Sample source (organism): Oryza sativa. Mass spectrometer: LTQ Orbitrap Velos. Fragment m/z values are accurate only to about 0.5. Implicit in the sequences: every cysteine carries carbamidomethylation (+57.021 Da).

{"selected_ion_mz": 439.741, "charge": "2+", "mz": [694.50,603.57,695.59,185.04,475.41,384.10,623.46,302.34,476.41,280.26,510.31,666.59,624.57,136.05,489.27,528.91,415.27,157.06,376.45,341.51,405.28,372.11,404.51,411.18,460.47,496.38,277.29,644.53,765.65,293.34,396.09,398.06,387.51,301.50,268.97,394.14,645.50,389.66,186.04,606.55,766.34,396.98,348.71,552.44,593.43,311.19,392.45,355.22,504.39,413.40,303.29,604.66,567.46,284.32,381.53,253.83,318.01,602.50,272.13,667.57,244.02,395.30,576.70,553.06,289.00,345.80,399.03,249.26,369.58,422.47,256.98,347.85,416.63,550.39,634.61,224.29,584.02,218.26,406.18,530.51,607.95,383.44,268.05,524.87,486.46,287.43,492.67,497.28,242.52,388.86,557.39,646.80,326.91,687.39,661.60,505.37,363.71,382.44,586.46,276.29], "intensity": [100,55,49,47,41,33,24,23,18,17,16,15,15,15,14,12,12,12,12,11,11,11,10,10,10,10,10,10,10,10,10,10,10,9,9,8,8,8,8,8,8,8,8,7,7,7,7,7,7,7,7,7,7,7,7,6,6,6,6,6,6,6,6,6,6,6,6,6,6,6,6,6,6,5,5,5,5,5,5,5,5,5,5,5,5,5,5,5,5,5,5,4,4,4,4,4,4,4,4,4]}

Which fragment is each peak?
b2 at 185.04; b6-H2O at 586.46; y5 at 623.46; y6 at 694.50; y6 isotope at 695.59; y7 at 765.65

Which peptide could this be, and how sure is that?
LAAM(+15.99)SNKK, probability 99%

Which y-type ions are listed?
y5, y6 and y7.

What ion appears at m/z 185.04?
m/z 185.04 represents b2, namely the first 2 residues (LA), charge 1+.